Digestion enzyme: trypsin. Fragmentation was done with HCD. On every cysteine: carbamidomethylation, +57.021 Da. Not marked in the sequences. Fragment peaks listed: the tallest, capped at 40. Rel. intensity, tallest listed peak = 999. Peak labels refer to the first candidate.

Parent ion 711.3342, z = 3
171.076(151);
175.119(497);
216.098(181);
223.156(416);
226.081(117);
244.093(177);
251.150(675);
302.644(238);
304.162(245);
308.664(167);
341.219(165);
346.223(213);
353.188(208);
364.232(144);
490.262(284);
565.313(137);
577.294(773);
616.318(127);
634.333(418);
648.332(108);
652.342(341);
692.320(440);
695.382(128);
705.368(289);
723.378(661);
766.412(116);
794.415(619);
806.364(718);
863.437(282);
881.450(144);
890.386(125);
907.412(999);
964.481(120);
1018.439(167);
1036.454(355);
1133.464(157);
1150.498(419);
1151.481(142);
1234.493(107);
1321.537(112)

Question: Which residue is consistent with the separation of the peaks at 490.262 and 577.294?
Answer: That is a gap of 87.032, so it matches serine (S) (residue mass 87.032).

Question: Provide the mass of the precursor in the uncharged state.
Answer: By the relation M = (m/z − 1.00728) × 3, M is 2130.981 Da.

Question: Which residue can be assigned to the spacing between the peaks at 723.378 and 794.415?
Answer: The residue mass of alanine (A) is 71.037, which matches the gap of 71.037.

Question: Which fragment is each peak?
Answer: y1 = 175.119 | TN internal = 216.098 | a2 = 223.156 | NE-H2O internal = 226.081 | NE internal = 244.093 | b2 = 251.150 | y2 = 304.162 | LLGG internal = 341.219 | b3-H2O = 346.223 | b8-H2O++ = 353.188 | b3 = 364.232 | y4 = 490.262 | b6 = 565.313 | y5 = 577.294 | b7-H2O = 634.333 | b7 = 652.342 | y6 = 692.320 | a8 = 695.382 | b8-H2O = 705.368 | b8 = 723.378 | b9 = 794.415 | y7 = 806.364 | b10-H2O = 863.437 | b10 = 881.450 | y8-NH3 = 890.386 | y8 = 907.412 | b11-H2O = 964.481 | y9-H2O = 1018.439 | y9 = 1036.454 | y10-NH3 = 1133.464 | y10 = 1150.498

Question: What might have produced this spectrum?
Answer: HLLGGSSAASTNETNDSSVER - 99%